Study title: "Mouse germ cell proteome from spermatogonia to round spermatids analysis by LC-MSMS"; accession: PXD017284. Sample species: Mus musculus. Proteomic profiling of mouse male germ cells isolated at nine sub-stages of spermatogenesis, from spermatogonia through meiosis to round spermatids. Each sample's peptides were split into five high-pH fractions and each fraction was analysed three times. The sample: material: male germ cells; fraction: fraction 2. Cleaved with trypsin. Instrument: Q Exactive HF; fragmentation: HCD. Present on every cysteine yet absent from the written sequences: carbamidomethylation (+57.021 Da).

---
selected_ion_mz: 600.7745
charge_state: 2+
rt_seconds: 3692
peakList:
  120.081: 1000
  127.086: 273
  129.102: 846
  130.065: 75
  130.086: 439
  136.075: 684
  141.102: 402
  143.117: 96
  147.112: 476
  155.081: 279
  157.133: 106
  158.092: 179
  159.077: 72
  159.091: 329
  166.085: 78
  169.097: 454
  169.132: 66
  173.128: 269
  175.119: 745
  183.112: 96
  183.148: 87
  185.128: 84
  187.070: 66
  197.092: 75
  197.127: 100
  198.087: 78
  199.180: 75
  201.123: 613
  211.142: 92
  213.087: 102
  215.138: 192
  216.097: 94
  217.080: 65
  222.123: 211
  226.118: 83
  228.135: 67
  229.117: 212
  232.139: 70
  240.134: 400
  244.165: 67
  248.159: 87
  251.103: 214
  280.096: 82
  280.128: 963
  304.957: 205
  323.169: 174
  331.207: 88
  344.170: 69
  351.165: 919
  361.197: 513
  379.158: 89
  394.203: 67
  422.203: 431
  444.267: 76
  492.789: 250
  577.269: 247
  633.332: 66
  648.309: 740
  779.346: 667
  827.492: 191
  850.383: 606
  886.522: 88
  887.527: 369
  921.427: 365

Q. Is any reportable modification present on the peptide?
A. Yes, namely cyclisation to pyroglutamate on the N-terminus.

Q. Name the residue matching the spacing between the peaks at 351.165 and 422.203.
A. The two peaks differ by 71.038; this matches alanine (A), residue mass 71.037.

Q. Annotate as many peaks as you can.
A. 175.119 y1 +R, 361.197 y2 +W, 577.269 y4 +SE, 648.309 y5 +A, 779.346 y6 +M, 850.383 y7 +A, 921.427 y8 +A, 280.128 b3 +(-17.03)-QAP, 351.165 b4 +A, 422.203 b5 +A, 158.092 y1-17, 344.170 y2-17, 155.081 a2, 323.169 a4, 141.102 internal-AP-28, 159.077 internal-AS, 169.097 internal-AP, 217.080 internal-SE, 240.134 internal-APA, 159.091 immonium W

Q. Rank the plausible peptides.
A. (-17.03)-QAPAAMASEWR (prob. 99%)

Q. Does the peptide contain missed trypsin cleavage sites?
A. No.

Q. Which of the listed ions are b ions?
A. b3, b4 and b5.

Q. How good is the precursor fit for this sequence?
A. Theoretical m/z 600.7769; mass error -4.1 ppm.

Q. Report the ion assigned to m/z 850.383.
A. m/z 850.383 corresponds to y7, i.e. the last 7 residues (AMASEWR), charge 1+.